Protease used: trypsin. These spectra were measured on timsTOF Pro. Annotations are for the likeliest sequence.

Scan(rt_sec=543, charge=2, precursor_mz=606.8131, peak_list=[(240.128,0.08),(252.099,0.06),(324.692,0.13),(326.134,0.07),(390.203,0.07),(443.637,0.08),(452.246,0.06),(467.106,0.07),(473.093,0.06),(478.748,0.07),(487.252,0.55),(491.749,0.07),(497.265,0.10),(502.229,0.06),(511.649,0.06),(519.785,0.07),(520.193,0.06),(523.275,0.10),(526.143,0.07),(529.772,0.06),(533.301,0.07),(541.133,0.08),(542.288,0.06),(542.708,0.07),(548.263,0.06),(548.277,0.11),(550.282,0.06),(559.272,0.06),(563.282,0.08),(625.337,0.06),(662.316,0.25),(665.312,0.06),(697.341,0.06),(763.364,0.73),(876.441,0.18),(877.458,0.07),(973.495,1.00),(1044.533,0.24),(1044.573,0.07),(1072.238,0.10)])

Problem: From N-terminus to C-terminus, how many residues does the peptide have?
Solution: 12 amino acid residues.

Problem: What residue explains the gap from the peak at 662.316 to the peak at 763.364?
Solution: The observed gap, 101.048, agrees with the residue mass of threonine (T), 101.048.

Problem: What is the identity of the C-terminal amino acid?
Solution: Residue: arginine (R).

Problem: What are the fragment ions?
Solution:
ion	m/z
y3 +SQR	390.20
y5 +AS	548.28
y6 +N	662.32
y7 +T	763.36
y8 +L	876.44
y9 +P	973.50
y9++	487.25
y10 +A	1044.53
b3 +PAA	240.13
b6-H2O	533.30
PLTNA internal	497.27

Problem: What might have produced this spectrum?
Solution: PAAPLTNASSQR
Estimated confidence: firm, 99%

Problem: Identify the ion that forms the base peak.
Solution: The annotation at m/z 973.495 is y9, which stands for the last 9 residues (PLTNASSQR), charge 1+.

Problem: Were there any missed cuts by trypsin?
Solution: No, none.